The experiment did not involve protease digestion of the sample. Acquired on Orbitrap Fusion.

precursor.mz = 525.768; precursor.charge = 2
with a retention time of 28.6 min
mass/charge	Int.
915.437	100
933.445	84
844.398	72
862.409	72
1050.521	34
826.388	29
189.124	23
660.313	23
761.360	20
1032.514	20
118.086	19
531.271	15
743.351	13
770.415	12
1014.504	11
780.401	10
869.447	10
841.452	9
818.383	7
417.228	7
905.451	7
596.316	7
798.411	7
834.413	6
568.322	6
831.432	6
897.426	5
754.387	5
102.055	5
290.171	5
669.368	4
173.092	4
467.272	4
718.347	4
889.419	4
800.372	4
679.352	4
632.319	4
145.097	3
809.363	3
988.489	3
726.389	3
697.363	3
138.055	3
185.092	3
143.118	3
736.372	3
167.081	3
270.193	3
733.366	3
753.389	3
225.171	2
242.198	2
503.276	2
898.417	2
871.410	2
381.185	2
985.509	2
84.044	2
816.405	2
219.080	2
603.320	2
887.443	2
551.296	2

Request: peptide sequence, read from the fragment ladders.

The uncharged mass of the precursor at m/z 525.768 (2+) is 1049.521 Da.

y series, C-terminal end first, starting from the mass of water plus a proton (19.018):
y1 118.086: +99.068 = V
y2 189.124: +71.038 = A
y3 290.171: +101.047 = T
Whole peptide (MH+) minus the last y ion: 760.36 = an unresolved gap

b ladder, starting at 1.007 for a proton, read from the N-terminus:
b2 270.193: +269.186 = a gap (could be L/I + R, in either order)
b3 417.228: +147.035 = M(+15.99)
b4 531.271: +114.043 = N
b5 660.313: +129.042 = E
b6 761.360: +101.047 = T
b7 862.409: +101.049 = T
b8 933.445: +71.036 = A
Beyond the last b ion, up to the whole peptide (MH+, less water): 99.07 = V

Reading, N- to C-terminus: [269.186 Da]M[+15.9949]NETTAV (unresolved stretches are given as masses).

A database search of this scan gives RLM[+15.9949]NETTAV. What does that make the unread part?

Gap 269.186 -> RL (269.185)
Peptide mass: 1049.518 Da (calculated).

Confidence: 99%
Peak annotations:
* 84.044 = Imm-E-H2O
* 102.055 = Imm-E
* 118.086 = y1
* 145.097 = internal TA-CO
* 173.092 = internal TA
* 189.124 = y2
* 242.198 = a2
* 270.193 = b2
* 290.171 = y3
* 381.185 = b6++
* 417.228 = b3
* 467.272 = b4-CH4SO
* 503.276 = a4
* 531.271 = b4
* 596.316 = b5-CH4SO
* 632.319 = a5
* 660.313 = b5
* 697.363 = b6-CH4SO
* 733.366 = a6
* 743.351 = b6-H2O
* 761.360 = b6
* 798.411 = b7-CH4SO
* 834.413 = a7
* 844.398 = b7-H2O
* 862.409 = b7
* 869.447 = b8-CH4SO
* 905.451 = a8
* 915.437 = b8-H2O
* 933.445 = b8
* 1050.521 = precursor